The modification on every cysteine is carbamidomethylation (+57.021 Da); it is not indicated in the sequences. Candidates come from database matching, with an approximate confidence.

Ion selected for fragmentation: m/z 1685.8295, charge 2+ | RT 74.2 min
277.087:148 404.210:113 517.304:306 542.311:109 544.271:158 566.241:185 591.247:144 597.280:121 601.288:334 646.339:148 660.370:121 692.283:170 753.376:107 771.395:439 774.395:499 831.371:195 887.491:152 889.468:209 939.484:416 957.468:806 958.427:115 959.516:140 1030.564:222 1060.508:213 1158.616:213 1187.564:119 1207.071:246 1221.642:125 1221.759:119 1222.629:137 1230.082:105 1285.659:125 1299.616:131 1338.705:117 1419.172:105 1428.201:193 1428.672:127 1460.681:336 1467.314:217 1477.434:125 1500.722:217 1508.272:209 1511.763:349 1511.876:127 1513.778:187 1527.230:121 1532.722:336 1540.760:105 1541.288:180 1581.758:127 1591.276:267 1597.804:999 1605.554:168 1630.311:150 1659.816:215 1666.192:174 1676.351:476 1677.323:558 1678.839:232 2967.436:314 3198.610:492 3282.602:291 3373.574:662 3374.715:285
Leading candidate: QVQTSGGLWTECIAQLSPEQQAAIQELLNSA - 0.85
Theoretical neutral mass: 3369.6511 Da
Mass error: -2.0 ppm
Intensity explained: 32%
Cleavages seen: 13 of 30
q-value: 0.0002
From protein: Importin-5 (IPO5, O00410)
Protein positions: 1067-1097
Precursor neutral mass: 3369.644 Da
Peak annotations: {"y(4)": 404.210, "y(5)": 517.304, "b(5)": 544.271, "b(6)": 601.288, "y(6)": 646.339, "b(8)-H2O": 753.376, "b(8)": 771.395, "y(7)": 774.395, "y(8)": 887.491, "b(9)": 957.468, "b(11)": 1187.564, "y(12)": 1285.659, "b(13)": 1460.681, "y(14)": 1511.763, "y(15)-NH3": 1581.758, "parent-NH3++": 1677.323, "b(27)": 2967.436}

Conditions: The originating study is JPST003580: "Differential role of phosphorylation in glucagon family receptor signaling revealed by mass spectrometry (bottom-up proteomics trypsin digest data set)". The biological source of the sample is Homo sapiens. Experimental condition: strain: FreeStyle 293-F; material: cells; treatment: vehicle (DMSO); time: 10 min. The peptides come from proteins digested with trypsin.